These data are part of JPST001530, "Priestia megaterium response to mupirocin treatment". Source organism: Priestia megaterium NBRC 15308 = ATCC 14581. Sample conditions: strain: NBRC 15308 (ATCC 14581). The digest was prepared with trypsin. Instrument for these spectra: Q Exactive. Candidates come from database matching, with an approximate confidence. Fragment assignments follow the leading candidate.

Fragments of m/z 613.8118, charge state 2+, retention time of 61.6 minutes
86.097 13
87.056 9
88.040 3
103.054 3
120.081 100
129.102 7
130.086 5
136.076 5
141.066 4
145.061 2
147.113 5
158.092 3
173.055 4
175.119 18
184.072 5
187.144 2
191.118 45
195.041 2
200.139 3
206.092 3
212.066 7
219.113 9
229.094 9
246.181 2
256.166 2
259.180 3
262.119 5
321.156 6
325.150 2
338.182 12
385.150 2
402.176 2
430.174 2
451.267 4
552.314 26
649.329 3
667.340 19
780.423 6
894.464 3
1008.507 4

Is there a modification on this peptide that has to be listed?
No modification to report.

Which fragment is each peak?
y1 175.119
y2 338.182
y3 451.267
y4 552.314
y5 667.340
y6 780.423
y7 894.464
y8 1008.507
b2 219.113
y1-NH3 158.092
y2-NH3 321.156
y5-H2O 649.329
b4-NH3 430.174
a2 191.118
internal NN 229.094
internal FN 262.119
imm L/I 86.097
imm N 87.056
imm D 88.040
imm F 120.081
imm Y 136.076

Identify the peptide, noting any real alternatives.
AFNNLDTLYR (99%)